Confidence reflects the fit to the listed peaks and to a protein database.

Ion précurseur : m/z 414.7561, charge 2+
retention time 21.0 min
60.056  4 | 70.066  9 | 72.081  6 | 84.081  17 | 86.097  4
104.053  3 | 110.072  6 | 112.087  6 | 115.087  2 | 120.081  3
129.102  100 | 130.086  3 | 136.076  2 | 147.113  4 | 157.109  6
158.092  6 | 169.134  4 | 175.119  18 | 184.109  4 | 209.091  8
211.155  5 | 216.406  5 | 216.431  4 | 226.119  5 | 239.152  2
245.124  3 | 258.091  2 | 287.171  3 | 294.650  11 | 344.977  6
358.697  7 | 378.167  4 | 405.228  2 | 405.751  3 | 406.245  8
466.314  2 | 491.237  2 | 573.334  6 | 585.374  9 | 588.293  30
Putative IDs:
#1 RVPLTSR: 0.95
Modified residues: none
Monoisotopic mass: 827.4977 Da
Matched intensity: 25%
Bonds covered: 3 of 6
Protein match: N-acetylgalactosaminyltransferase 7 (Galnt7, Q80VA0)
Location: 364-370
Residues whose order the peaks leave open: R1-V2, P3-L4, T5-S6
Peak labels: imm(P) = 70.066, imm(V) = 72.081, imm(L/I) = 86.097, imm(R-17) = 112.087, y1-18 = 157.109, y1-17 = 158.092, y1 = 175.119, b2-17 = 239.152, y2-17 = 245.124, y5^2+ = 287.171, parent-18^2+ = 405.751, parent-17^2+ = 406.245, b4 = 466.314, y5 = 573.334

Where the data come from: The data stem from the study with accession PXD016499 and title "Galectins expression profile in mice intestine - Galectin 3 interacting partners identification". The sample under study is from Mus musculus. Sample details: strain: C57BL/6; material: jejunum enterocytes. The digest was prepared with trypsin. Precursors were fragmented using HCD.